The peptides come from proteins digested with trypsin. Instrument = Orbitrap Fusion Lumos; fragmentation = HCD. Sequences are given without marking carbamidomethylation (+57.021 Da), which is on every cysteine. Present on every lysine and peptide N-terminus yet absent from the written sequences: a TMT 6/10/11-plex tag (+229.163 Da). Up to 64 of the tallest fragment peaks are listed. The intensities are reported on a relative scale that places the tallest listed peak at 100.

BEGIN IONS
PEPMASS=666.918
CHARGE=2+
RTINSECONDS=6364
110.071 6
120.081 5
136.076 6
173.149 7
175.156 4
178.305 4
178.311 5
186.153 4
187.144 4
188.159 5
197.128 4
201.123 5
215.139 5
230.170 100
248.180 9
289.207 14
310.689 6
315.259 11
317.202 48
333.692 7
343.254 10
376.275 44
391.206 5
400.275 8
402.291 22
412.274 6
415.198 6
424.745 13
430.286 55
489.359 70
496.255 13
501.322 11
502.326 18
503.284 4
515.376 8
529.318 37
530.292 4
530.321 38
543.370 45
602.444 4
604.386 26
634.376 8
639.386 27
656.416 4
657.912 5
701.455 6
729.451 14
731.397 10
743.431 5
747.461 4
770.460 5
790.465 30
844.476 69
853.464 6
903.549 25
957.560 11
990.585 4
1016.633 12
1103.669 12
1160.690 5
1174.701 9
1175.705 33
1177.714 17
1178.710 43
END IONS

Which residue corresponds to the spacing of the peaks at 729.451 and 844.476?
The gap comes to 115.025. The residue that fits is aspartate (D), residue mass 115.027.

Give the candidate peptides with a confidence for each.
SILWDLK
Assignment confidence: confident, 99%
Other contenders: none

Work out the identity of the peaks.
y(1) = 376.275; y(2) = 489.359; y(3) = 604.386; y(4) = 790.465; y(5) = 903.549; y(6) = 1016.633; b(1) = 317.202; b(2) = 430.286; b(3) = 543.370; b(4) = 729.451; b(5) = 844.476; b(6) = 957.560; b(2)-H2O = 412.274; a(1) = 289.207; a(2) = 402.291; a(3) = 515.376; a(4) = 701.455; precursor-H2O 2+ = 657.912; int. LWD = 415.198; cleaved tag = 230.170

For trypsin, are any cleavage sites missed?
No.